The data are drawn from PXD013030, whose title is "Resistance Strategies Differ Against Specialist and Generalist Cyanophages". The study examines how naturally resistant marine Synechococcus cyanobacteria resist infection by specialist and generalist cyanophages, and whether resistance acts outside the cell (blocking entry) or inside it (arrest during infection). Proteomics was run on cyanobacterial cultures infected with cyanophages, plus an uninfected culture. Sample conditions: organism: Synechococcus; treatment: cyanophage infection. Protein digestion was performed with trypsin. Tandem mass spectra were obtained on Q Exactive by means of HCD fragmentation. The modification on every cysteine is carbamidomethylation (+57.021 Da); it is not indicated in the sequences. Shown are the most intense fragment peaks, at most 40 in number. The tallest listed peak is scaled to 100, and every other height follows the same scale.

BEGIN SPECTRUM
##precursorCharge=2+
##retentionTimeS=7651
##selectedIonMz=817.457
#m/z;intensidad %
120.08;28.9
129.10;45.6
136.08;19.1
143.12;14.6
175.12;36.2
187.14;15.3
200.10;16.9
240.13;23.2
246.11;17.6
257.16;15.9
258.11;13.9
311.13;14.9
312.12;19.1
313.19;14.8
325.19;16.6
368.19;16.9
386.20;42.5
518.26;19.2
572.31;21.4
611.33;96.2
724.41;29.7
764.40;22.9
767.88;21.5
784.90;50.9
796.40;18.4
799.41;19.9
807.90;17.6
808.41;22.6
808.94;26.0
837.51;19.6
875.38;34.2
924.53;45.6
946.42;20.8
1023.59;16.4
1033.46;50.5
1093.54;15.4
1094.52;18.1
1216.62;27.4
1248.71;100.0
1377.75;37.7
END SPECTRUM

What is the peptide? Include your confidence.
KQEPNLSLLPAGNPR
Conf.: secure, 99%
Other contenders: none close

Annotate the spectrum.
y1 (175.12) | b2-NH3 (240.13) | b2 (257.16) | internal QE (258.11) | internal PNL (325.19) | b3-H2O (368.19) | b3 (386.20) | y6 (611.33) | y7 (724.41) | precursor-NH3²⁺ (808.94) | y9 (924.53) | b9 (1023.59) | b12 (1248.71) | y13 (1377.75)

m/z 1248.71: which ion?
The identity of the m/z 1248.71 peak is b12: the first 12 residues (KQEPNLSLLPAG), charge 1+.

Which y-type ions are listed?
y1, y6, y7, y9 and y13.

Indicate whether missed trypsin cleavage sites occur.
1 skipped, after K1.

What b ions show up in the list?
b2, b3, b9 and b12.